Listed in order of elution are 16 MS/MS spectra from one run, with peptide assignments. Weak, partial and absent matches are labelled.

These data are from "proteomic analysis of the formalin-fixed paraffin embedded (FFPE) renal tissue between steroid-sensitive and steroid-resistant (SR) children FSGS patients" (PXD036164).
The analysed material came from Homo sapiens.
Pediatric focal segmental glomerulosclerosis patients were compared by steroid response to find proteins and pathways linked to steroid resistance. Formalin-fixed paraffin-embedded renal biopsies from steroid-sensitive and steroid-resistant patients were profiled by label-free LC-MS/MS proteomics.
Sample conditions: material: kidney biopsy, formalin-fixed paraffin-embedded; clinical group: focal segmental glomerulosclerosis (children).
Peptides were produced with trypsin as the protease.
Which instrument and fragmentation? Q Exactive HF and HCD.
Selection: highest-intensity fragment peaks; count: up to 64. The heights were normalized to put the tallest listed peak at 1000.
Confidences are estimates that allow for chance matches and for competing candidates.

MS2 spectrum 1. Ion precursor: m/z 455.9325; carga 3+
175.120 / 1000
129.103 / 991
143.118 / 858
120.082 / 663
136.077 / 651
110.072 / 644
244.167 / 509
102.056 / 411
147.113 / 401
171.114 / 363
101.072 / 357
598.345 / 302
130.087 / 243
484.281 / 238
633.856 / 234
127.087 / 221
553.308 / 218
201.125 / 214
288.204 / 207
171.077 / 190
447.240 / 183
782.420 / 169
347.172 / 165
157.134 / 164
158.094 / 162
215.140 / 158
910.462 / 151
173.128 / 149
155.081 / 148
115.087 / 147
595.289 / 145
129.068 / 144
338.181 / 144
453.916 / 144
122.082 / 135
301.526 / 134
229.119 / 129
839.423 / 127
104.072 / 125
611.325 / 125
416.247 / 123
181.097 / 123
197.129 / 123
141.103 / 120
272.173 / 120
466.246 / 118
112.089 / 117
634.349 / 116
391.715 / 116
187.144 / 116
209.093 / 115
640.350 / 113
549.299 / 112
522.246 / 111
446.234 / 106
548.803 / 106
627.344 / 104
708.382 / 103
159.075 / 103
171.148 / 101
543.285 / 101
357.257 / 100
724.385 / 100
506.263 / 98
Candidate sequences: none found
Precursor neutral mass: 1364.776 Da

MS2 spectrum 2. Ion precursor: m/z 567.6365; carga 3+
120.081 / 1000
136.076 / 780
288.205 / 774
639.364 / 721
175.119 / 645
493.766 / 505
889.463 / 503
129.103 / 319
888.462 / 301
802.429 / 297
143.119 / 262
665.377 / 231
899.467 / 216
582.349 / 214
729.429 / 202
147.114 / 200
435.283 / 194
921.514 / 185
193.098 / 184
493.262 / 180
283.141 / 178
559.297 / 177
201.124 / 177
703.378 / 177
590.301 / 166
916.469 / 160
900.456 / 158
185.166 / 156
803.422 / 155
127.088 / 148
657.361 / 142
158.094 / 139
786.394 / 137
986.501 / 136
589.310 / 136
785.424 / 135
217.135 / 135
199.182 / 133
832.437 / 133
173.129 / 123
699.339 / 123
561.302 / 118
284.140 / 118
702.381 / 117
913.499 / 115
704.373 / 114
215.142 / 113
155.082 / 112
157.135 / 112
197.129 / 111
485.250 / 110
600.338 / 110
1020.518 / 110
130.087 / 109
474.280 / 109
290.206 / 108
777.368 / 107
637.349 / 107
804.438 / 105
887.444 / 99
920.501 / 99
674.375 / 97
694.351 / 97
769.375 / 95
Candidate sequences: {"LSK[Methyl]QEGQNYGFFLR": "possible", "LSKQE[Methyl]GQNYGFFLR": "unlikely"}
The peaks do not settle the modification site.
Precursor neutral mass: 1699.888 Da
Assigned peaks, assuming the first: 120.08: immonium F, 136.08: immonium Y, 288.21: y2, 639.36: y5, 175.12: y1, 802.43: y6, 899.47: b8, 582.35: y4, 201.12: b2, 916.47: y7, 657.36: b6, 158.09: y1-NH3, 785.42: b7, 173.13: a2, 600.34: b5

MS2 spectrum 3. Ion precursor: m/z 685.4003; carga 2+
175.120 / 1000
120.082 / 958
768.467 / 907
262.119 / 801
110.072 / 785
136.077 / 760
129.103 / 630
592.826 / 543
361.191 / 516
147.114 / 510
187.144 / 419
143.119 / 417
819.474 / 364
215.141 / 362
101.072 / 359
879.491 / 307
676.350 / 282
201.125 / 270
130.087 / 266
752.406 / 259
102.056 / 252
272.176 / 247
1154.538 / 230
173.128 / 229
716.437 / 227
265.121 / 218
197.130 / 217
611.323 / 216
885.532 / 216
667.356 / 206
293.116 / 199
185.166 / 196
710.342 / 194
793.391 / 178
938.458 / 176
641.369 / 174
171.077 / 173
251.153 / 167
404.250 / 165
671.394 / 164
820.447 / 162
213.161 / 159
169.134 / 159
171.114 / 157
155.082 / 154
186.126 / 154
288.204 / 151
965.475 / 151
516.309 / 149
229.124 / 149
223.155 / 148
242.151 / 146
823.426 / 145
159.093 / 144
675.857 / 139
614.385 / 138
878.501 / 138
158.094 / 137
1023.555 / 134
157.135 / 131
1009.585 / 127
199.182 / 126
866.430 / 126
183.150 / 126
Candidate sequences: {"FNVIQPGPIK[Formyl]TK": "probable"}
Chemical formula: C64H104N16O17
Mass error: +6.9 ppm
Explained intensity: 32%
Backbone bonds with an ion: 6 of 11
Precursor neutral mass: 1368.786 Da
Residues whose order the peaks leave open: F1-N2, I4-Q5, P6-G7, P8-I9, K10-T11
Assigned peaks: 120.08: immonium F, 768.47: y7, 262.12: b2, 129.10: y1-H2O, 361.19: b3, 147.11: y1, 101.07: immonium Q, 879.49: y8-NH3, 130.09: y1-NH3, 404.25: y3, 614.39: y5, 878.50: y8-H2O, 1009.59: y9

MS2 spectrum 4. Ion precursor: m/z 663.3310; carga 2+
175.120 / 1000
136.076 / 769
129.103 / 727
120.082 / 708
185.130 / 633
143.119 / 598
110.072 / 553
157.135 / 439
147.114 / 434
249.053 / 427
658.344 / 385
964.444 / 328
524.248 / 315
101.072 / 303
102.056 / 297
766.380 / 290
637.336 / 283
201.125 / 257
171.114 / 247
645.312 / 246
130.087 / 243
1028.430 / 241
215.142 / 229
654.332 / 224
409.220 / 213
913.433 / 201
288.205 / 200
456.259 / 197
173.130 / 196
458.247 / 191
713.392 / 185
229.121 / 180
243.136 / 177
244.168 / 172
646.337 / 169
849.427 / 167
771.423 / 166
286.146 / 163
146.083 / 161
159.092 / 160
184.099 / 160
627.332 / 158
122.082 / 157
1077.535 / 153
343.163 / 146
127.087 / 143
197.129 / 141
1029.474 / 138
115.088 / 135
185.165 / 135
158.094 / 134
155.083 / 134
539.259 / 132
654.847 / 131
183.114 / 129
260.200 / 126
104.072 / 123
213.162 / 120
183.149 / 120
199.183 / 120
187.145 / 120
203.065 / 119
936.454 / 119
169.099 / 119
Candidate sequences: {"LALDM[Oxidation]EIN[Deamidated]AYR": "confident"}
Chemical formula: C57H92N14O20S
Mass error: +10.7 ppm
Explained intensity: 32%
Backbone bonds with an ion: 7 of 10
Precursor neutral mass: 1324.647 Da
Residues whose order the peaks leave open: L1-A2, D4-M5, A9-Y10
Assigned peaks: 175.12: y1, 136.08: immonium Y, 185.13: b2, 157.14: a2, 964.44: y8-CH4SO, 524.25: y4, 102.06: immonium E, 766.38: y6, 637.34: y5, 1028.43: y8, 654.33: precursor-H2O++, 409.22: y3, 158.09: y1-NH3

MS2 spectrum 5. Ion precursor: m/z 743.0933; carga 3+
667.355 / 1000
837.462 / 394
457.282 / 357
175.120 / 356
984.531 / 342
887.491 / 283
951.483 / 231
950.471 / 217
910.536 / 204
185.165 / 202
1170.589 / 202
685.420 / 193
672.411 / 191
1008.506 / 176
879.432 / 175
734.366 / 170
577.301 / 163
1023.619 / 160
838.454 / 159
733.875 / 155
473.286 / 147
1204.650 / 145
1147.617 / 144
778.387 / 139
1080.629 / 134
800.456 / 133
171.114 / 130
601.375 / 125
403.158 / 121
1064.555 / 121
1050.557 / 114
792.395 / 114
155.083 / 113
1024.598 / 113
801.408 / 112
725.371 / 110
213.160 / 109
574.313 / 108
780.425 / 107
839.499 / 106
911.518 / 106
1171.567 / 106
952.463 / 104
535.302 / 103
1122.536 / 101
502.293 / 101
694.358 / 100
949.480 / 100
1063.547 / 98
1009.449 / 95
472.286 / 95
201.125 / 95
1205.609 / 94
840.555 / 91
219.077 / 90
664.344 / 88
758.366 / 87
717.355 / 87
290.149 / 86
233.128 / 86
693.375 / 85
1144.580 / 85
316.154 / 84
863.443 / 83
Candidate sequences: {"VISTAK[Methyl]APGAIGPYSQAVLVDR": "probable"}
Chemical formula: C100H167N27O30
Mass error: +9.4 ppm
Explained intensity: 31%
Backbone bonds with an ion: 15 of 21
Precursor neutral mass: 2226.258 Da
Residues whose order the peaks leave open: V1-I2, S3-A5, K6-A7, P8-G9, L19-V20
Assigned peaks: 175.12: y1, 887.49: y8, 910.54: b10, 185.17: a2, 685.42: b7, 672.41: y6, 1023.62: b11, 1204.65: y11, 1147.62: y10, 1080.63: b12, 800.46: y7, 601.38: y5, 1050.56: y9, 213.16: b2, 574.31: y10++, 839.50: b9, 911.52: b19-NH3++, 502.29: y4, 472.29: b5, 290.15: y2

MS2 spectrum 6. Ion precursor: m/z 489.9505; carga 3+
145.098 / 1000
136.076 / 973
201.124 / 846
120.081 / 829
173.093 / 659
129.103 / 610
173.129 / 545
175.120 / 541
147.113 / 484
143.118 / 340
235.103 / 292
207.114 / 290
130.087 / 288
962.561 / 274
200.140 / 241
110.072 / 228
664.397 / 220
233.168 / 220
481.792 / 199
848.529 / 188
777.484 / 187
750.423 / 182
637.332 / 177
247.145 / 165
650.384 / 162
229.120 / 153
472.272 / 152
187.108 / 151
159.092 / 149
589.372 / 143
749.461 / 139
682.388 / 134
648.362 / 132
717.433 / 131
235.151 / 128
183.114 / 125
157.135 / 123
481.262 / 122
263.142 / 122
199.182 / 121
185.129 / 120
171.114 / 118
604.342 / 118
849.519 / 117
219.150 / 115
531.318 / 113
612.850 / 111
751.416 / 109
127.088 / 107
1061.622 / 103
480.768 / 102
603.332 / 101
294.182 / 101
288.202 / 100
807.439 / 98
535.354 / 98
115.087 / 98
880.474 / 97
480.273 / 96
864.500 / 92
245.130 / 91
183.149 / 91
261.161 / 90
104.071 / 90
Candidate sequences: {"TAAYVNAIEK[Methyl]VFK": "probable"}
Chemical formula: C69H110N16O19
Mass error: +11.1 ppm
Explained intensity: 49%
Backbone bonds with an ion: 10 of 12
Precursor neutral mass: 1466.830 Da
Residues whose order the peaks leave open: T1-A2, K10-V11
Assigned peaks: 145.10: a2, 136.08: immonium Y, 120.08: immonium F, 173.09: b2, 129.10: y1-H2O, 147.11: y1, 130.09: y1-NH3, 962.56: y8, 664.40: y5, 481.79: y8++, 848.53: y7, 777.48: y6, 247.15: internal VF, 648.36: y11++, 157.14: internal AI-CO, 185.13: internal AI, 604.34: y10-NH3++, 219.15: internal VF-CO, 531.32: y9++, 612.85: y10++, 1061.62: y9, 294.18: y2, 535.35: y4

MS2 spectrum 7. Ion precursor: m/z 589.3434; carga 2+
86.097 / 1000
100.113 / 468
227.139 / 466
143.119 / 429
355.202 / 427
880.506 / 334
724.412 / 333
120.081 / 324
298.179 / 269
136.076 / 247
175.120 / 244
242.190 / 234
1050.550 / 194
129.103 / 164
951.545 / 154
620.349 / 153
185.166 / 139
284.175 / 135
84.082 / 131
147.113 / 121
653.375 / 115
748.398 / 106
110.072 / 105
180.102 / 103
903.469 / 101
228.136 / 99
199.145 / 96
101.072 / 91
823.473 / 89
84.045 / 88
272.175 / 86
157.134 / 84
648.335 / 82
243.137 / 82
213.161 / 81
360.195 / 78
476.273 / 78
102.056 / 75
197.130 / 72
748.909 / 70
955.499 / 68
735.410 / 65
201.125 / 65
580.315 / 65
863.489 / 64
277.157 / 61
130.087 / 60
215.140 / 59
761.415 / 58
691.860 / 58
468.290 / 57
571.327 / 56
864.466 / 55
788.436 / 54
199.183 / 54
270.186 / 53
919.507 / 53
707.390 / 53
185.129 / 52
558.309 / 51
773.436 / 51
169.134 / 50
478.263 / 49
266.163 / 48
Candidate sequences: {"[Formyl]-VVAGVANALAHK": "probable"}
Chemical formula: C52H88N16O15
Mass error: +9.1 ppm
Explained intensity: 50%
Backbone bonds with an ion: 9 of 11
Precursor neutral mass: 1176.672 Da
Residues whose order the peaks leave open: V1-V2, N7-A8
Assigned peaks: 86.10: immonium L/I, 227.14: b2, 355.20: b4, 880.51: y9, 724.41: y7, 298.18: b3, 129.10: y1-H2O, 951.55: y10, 284.18: y2, 84.08: immonium K-NH3, 147.11: y1, 653.38: y6, 110.07: immonium H, 228.14: internal VAG, 199.15: a2, 823.47: b9, 157.13: internal AL-CO, 476.27: y10++, 863.49: y9-NH3, 130.09: y1-NH3, 468.29: y4, 270.19: a3, 707.39: y7-NH3, 185.13: internal AL, 266.16: y2-H2O

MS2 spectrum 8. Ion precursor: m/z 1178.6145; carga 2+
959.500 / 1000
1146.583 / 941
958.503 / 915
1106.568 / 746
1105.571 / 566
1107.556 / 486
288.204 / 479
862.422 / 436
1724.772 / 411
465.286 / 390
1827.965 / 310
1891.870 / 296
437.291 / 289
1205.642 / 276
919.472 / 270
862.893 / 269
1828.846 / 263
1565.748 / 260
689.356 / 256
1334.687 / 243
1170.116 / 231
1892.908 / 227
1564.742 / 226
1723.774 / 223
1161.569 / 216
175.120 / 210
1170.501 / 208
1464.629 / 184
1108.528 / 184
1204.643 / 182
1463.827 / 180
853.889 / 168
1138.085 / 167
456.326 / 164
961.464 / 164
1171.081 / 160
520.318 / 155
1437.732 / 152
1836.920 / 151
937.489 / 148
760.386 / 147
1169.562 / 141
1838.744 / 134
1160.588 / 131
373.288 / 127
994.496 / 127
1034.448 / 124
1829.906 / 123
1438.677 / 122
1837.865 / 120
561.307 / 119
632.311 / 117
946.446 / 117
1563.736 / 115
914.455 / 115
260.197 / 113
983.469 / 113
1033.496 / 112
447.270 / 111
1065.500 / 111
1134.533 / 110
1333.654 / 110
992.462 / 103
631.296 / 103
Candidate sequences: {"IITHPNFNGNTLDND[Carbamidomethyl]IM[Oxidation]LIK": "unlikely", "IITHPNFNGNTLD[Carbamidomethyl]NDIM[Oxidation]LIK": "unlikely"}
The peaks do not settle the modification site.
Precursor neutral mass: 2355.214 Da
Assigned peaks, assuming the first: 862.42: b15++, 1724.77: b15 isotope, 465.29: b4, 919.47: b8-H2O, 1723.77: b15, 853.89: b15-NH3++, 520.32: y4, 1437.73: b13, 1836.92: b16, 937.49: b8, 373.29: y3, 994.50: b9, 946.45: y16++, 260.20: y2, 983.47: b17-H2O++, 447.27: b4-H2O, 1065.50: y18++, 992.46: b17++

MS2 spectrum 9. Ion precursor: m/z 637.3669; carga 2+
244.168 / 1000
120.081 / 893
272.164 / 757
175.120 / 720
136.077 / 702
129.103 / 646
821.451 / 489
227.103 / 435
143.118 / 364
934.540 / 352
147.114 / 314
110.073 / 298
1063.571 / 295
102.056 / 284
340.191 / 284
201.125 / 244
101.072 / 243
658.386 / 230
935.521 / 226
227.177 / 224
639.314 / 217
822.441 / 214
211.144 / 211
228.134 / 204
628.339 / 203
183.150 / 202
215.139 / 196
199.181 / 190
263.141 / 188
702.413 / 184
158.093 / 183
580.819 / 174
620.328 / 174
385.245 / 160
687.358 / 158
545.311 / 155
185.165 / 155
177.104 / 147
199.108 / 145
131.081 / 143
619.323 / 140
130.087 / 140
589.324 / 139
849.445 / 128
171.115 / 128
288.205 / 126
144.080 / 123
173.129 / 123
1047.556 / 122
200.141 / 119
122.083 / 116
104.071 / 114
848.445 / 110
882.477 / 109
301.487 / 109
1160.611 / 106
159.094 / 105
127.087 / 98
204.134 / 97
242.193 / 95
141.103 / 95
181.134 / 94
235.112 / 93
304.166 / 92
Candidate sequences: {"LPEIYIQLQ[Deamidated]R": "probable", "LPEIYIQ[Deamidated]LQR": "unlikely"}
The peaks do not settle the modification site.
Chemical formula: C59H96N14O17
Mass error: +9.0 ppm
Explained intensity: 31%
Backbone bonds with an ion: 8 of 9
Precursor neutral mass: 1272.719 Da
Residues whose order the peaks leave open: Q7-L8
Assigned peaks, assuming the first: 175.12: y1, 136.08: immonium Y, 821.45: y6, 934.54: y7, 1063.57: y8, 102.06: immonium E, 340.19: b3, 101.07: immonium Q, 658.39: y5, 211.14: b2, 183.15: a2, 158.09: y1-NH3, 580.82: y9++, 545.31: y4, 1160.61: y9, 304.17: y2

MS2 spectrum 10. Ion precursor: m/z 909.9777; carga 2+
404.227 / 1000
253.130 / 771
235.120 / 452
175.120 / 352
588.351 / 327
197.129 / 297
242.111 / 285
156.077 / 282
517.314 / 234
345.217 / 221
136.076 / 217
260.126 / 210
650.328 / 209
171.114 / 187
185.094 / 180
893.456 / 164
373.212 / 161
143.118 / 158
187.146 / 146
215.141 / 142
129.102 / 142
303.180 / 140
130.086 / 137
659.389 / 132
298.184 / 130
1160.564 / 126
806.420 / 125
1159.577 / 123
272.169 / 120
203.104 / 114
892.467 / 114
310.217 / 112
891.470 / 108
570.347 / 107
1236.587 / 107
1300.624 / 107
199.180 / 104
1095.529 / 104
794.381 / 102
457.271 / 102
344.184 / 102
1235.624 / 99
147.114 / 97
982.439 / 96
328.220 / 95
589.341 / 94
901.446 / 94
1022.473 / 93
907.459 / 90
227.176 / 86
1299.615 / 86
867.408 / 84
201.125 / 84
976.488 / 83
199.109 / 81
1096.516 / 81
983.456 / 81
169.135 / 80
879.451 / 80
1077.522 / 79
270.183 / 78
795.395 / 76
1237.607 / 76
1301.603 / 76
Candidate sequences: {"LITIEINPDC[Trioxidation]AAITQR": "probable"}
Chemical formula: C76H131N21O28S
Mass error: +11.8 ppm
Explained intensity: 31%
Backbone bonds with an ion: 10 of 15
Precursor neutral mass: 1817.941 Da
Residues whose order the peaks leave open: I4-E5, I6-N7, P8-C10
Assigned peaks: 404.23: y3, 175.12: y1, 588.35: y5, 517.31: y4, 303.18: y2, 659.39: y6, 1160.56: b10, 310.22: b3-H2O, 570.35: b5, 199.18: a2, 457.27: internal ITIE, 344.18: internal TIE, 328.22: b3, 901.45: precursor-NH3++, 1022.47: y9, 227.18: b2

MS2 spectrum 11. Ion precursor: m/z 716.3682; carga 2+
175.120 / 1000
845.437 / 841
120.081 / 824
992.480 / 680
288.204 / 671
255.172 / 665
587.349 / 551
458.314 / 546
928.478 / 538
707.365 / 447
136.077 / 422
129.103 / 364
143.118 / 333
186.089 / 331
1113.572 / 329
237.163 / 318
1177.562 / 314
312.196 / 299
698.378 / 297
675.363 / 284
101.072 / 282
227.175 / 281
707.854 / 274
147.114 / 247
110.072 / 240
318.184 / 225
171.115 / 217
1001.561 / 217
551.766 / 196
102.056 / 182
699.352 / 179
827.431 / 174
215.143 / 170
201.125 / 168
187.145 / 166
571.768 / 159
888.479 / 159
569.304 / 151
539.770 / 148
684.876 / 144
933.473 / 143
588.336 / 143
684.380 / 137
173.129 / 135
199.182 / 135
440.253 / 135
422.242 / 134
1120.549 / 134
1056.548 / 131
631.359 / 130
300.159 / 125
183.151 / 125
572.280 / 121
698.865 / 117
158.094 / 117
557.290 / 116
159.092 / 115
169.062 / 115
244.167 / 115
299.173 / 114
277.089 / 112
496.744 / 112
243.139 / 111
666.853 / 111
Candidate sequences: {"[Formyl]-LLGQM[Oxidation]EEEGILR": "probable"}
Chemical formula: C60H102N16O22S
Mass error: +10.0 ppm
Explained intensity: 62%
Backbone bonds with an ion: 8 of 11
Precursor neutral mass: 1430.722 Da
Residues whose order the peaks leave open: L1-L2, G9-I10
Assigned peaks: 175.12: y1, 845.44: y7, 992.48: y8, 288.20: y2, 255.17: b2, 587.35: y5, 458.31: y4, 928.48: y8-CH4SO, 707.37: precursor-H2O++, 143.12: internal LG-CO, 186.09: internal GQ, 237.16: b2-H2O, 1177.56: y10, 312.20: b3, 698.38: y6-H2O, 101.07: immonium Q, 227.18: a2, 707.85: precursor-NH3++, 171.12: internal LG, 551.77: y9-H2O++, 102.06: immonium E, 827.43: y7-H2O, 440.25: b4, 422.24: b4-H2O, 1120.55: y9, 1056.55: y9-CH4SO, 300.16: internal EGI, 158.09: y1-NH3, 299.17: internal LGQ, 277.09: internal M[Oxidation]E, 496.74: y8++

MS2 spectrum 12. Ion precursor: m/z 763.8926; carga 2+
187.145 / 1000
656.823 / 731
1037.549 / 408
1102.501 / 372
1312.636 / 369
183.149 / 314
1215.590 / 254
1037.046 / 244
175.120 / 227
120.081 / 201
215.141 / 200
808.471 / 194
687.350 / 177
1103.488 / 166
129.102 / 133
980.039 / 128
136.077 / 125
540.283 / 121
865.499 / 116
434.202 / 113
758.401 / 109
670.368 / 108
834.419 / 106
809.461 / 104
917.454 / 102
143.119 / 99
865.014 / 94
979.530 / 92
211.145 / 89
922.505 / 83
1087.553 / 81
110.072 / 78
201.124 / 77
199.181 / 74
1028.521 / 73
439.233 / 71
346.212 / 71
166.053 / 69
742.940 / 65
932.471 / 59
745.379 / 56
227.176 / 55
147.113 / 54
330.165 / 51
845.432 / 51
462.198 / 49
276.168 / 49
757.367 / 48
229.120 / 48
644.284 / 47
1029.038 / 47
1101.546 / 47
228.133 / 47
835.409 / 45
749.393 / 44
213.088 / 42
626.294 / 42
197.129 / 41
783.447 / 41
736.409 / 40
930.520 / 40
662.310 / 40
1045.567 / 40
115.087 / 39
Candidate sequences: {"TIPID[Dehydrated]GNFFTYTR": "probable"}
Chemical formula: C72H103N17O20
Mass error: +9.2 ppm
Explained intensity: 53%
Backbone bonds with an ion: 9 of 12
Precursor neutral mass: 1525.771 Da
Residues whose order the peaks leave open: T1-I2, D5-N7
Assigned peaks: 187.15: a2, 656.82: y11++, 1102.50: y9, 1312.64: y11, 183.15: internal IP-CO, 1215.59: y10, 175.12: y1, 120.08: immonium F, 215.14: b2, 687.35: y5, 136.08: immonium Y, 540.28: y4, 834.42: y6, 211.15: internal IP, 439.23: y3, 276.17: y2, 626.29: internal PID[Dehydrated]GNF, 197.13: b2-H2O

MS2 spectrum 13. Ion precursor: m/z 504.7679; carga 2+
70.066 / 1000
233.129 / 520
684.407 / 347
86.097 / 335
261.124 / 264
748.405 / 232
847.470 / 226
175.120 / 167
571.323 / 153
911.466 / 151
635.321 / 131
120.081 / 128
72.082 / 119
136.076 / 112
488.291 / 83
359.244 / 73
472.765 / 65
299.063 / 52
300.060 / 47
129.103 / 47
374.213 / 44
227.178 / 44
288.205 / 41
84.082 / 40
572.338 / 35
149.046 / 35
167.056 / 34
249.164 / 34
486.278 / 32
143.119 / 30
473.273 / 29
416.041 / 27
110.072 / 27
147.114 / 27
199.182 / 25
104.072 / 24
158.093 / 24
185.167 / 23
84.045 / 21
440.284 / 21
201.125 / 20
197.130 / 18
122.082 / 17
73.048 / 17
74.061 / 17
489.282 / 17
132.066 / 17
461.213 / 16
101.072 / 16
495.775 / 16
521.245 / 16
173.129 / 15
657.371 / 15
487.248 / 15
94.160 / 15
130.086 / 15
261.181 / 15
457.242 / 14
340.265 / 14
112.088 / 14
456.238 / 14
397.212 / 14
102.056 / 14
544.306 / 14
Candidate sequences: {"PYLM[Oxidation]EAIR": "confident"}
Chemical formula: C45H73N11O13S
Mass error: +10.1 ppm
Explained intensity: 77%
Backbone bonds with an ion: 7 of 7
Precursor neutral mass: 1007.521 Da
Residues whose order the peaks leave open: none
Assigned peaks: 70.07: immonium P, 233.13: a2, 684.41: y6-CH4SO, 86.10: immonium L/I, 261.12: b2, 748.41: y6, 847.47: y7-CH4SO, 175.12: y1, 571.32: y5-CH4SO, 911.47: y7, 635.32: y5, 136.08: immonium Y, 488.29: y4, 359.24: y3, 472.77: precursor-CH4SO++, 374.21: b3, 288.21: y2, 158.09: y1-NH3, 84.05: immonium E-H2O, 521.25: b4, 112.09: immonium R-NH3, 456.24: y7++, 102.06: immonium E

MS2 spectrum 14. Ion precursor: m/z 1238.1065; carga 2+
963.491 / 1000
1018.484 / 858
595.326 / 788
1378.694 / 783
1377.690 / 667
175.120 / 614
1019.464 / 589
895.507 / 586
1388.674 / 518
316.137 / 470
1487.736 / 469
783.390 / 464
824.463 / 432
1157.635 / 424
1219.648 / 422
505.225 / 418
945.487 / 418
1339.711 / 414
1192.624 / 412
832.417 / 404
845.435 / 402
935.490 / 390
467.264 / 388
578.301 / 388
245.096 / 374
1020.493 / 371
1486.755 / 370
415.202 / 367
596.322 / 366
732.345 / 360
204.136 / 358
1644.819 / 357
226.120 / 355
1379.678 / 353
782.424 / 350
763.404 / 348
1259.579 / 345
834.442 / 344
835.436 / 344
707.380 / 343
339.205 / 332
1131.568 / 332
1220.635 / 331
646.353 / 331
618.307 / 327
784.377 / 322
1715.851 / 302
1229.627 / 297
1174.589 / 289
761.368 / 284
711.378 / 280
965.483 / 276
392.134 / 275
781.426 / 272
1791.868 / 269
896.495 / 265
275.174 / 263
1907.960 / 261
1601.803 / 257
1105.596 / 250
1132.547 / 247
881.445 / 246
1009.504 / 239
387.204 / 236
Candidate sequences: {"VGDPAEDFGTFFSAVIDAK[Formyl]SFAR": "unlikely"}
Precursor neutral mass: 2474.198 Da
Assigned peaks: 1018.48: y18++, 175.12: y1, 1339.71: y12, 1192.62: y11, 935.49: y8, 1486.76: y13, 1644.82: y15, 707.38: y6, 1105.60: y10

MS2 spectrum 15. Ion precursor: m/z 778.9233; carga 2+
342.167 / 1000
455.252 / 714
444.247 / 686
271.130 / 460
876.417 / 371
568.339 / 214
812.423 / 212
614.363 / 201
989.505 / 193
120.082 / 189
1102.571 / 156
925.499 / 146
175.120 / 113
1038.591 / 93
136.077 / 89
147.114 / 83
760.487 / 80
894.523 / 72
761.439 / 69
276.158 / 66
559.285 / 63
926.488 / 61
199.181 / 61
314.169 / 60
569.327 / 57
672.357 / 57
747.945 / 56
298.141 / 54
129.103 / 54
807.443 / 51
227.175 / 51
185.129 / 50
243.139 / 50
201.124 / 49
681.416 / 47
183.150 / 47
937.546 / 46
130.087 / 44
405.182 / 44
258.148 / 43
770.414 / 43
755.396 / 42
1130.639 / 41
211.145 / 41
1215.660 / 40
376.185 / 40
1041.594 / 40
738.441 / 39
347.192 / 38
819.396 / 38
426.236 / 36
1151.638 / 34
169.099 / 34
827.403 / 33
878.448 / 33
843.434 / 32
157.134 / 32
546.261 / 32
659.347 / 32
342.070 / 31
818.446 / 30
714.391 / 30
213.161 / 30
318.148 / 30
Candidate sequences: {"[Formyl]-ELAILLGM[Oxidation]LDPAEK": "probable"}
Chemical formula: C69H117N15O23S
Mass error: +9.8 ppm
Explained intensity: 74%
Backbone bonds with an ion: 11 of 13
Precursor neutral mass: 1555.832 Da
Residues whose order the peaks leave open: E1-L2, L9-D10
Assigned peaks: 342.17: b3, 455.25: b4, 444.25: y4, 271.13: b2, 876.42: y8, 568.34: b5, 812.42: y8-CH4SO, 989.51: y9, 1102.57: y10, 925.50: y9-CH4SO, 1038.59: y10-CH4SO, 147.11: y1, 276.16: y2, 199.18: internal IL-CO, 314.17: a3, 672.36: y6, 298.14: internal PAE, 129.10: y1-H2O, 227.18: internal IL, 185.13: internal LA, 681.42: b6, 130.09: y1-NH3, 258.15: y2-H2O, 770.41: precursor-NH3++, 755.40: y7-CH4SO, 1215.66: y11, 738.44: b7, 347.19: y3, 819.40: y7, 426.24: y4-H2O, 169.10: internal PA, 157.13: internal LA-CO, 318.15: internal LGM[Oxidation]

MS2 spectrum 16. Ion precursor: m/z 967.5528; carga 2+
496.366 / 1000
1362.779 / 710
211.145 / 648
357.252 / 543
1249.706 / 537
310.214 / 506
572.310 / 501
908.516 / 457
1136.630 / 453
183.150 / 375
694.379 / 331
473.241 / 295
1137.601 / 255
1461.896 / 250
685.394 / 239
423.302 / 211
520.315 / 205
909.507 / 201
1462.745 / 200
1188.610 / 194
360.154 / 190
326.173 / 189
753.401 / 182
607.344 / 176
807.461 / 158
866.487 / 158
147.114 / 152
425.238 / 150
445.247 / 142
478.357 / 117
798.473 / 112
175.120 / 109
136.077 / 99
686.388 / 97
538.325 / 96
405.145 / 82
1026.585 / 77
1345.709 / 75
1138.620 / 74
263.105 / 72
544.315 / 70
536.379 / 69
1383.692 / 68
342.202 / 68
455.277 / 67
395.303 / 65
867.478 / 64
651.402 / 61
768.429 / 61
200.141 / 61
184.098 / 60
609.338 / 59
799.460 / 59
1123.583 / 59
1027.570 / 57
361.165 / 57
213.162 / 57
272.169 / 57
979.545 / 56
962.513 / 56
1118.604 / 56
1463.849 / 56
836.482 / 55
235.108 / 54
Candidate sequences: {"FDPLVILK[Succinyl]TLSSYPIK": "probable"}
Chemical formula: C93H148N18O26
Mass error: +5.1 ppm
Explained intensity: 64%
Backbone bonds with an ion: 13 of 15
Precursor neutral mass: 1933.091 Da
Residues whose order the peaks leave open: F1-D2, P14-I15
Assigned peaks: 1362.78: y11, 211.15: internal PL, 357.25: y3, 1249.71: y10, 310.21: internal PLV, 572.31: b5, 908.52: y8, 1136.63: y9, 183.15: internal PL-CO, 694.38: y6, 473.24: b4, 685.39: b6, 520.32: y4, 360.15: b3, 326.17: internal DPL, 607.34: y5, 807.46: y7, 147.11: y1, 425.24: internal DPLV, 445.25: a4, 798.47: b7, 136.08: immonium Y, 1026.59: b8, 263.11: b2, 544.32: a5, 536.38: internal PLVIL, 342.20: internal LK[Succinyl], 213.16: internal LV, 1118.60: y9-H2O, 235.11: a2